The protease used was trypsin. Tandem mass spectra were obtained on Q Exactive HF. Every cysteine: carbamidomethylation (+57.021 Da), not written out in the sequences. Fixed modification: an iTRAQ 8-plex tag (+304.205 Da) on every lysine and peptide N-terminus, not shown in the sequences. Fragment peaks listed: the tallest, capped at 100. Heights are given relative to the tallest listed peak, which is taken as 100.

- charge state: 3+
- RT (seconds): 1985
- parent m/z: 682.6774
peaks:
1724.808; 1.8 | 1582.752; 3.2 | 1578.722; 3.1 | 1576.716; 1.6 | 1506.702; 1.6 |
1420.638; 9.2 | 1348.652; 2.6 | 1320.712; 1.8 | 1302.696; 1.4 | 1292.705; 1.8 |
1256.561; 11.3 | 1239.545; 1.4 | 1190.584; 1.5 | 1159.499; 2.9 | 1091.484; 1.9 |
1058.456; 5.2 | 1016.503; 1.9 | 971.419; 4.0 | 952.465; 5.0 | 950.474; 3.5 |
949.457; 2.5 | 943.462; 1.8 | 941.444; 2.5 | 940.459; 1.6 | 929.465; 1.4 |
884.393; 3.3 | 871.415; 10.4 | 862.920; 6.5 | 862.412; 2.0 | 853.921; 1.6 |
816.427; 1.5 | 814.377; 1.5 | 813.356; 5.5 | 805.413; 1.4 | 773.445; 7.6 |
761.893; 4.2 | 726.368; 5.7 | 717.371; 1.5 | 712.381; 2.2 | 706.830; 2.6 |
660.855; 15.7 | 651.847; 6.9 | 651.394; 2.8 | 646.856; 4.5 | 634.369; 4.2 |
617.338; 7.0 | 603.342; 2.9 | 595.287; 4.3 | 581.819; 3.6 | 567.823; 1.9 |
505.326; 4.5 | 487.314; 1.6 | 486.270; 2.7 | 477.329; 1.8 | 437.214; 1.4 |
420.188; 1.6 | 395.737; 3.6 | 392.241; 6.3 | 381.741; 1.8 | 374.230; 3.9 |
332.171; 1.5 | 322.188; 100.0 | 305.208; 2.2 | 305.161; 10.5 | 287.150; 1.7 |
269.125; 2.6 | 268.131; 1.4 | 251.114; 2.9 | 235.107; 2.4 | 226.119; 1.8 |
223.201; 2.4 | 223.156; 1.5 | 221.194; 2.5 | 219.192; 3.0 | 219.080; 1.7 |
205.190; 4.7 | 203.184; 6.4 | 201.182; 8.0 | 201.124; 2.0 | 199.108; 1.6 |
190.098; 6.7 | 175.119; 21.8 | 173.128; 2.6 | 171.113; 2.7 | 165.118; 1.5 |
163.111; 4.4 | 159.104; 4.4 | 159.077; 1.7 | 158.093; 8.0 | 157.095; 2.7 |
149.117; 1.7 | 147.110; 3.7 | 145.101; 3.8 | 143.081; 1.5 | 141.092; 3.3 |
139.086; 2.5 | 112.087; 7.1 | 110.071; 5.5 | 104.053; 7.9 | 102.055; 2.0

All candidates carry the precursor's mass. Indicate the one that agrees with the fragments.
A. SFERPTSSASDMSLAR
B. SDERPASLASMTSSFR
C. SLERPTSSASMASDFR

Answer: C
Totals of matched b and y ions: 2 for A, 4 for B and 23 for C.

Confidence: 0.99
Peak labels:
mz,ion
102.06,Imm-E
104.05,Imm-M
112.09,Imm-R-NH3
158.09,y(1)-NH3
159.08,int SA
171.11,int PT-CO
175.12,y(1)
199.11,int PT
219.08,int SM
305.16,y(2)-NH3
322.19,y(2)
392.24,b(1)
395.74,b(4)^2
420.19,y(3)-NH3
437.21,y(3)
477.33,a(2)
486.27,b(6)-NH3^2
487.31,b(2)-H2O
505.33,b(2)
581.82,b(8)^2
595.29,y(5)
617.34,b(9)^2
634.37,b(3)
651.85,b(10)-H2O^2
660.86,b(10)^2
706.83,y(13)^2
717.37,b(11)-H2O^2
726.37,b(11)^2
761.89,b(12)^2
773.45,b(4)-NH3
805.41,b(13)^2
813.36,y(7)
853.92,b(14)-H2O^2
862.92,b(14)^2
884.39,y(8)
971.42,y(9)
1058.46,y(10)
1159.50,y(11)
1239.55,y(12)-NH3
1256.56,y(12)
1292.71,a(10)
1302.70,b(10)-H2O
1320.71,b(10)